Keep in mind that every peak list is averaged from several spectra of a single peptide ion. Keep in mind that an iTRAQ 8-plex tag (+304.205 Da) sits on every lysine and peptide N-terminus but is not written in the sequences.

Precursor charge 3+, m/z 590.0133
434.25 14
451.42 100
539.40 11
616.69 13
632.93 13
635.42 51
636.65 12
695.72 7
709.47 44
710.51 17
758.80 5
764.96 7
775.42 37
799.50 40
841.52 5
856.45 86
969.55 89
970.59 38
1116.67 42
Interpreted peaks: 451.42 y1; 799.50 y4; 709.47 b4; 856.45 b5; 969.55 b6; 1116.67 b7; 434.25 y1-NH3; 635.42 y3-NH3; 710.51 b4 isotope; 970.59 b6 isotope
Peptide candidates: {"AFSVFLFNSK": 0.99}
Chemical formula: C71[13C]14H130N18[15N]2O20
Monoisotopic mass: 1767.0181 Da
Order taken from the database: A1-V4, N8-S9

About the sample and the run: Organism: Arabidopsis thaliana. Spectra were acquired by CID fragmentation. Expect fragment mass errors of up to 0.5 m/z.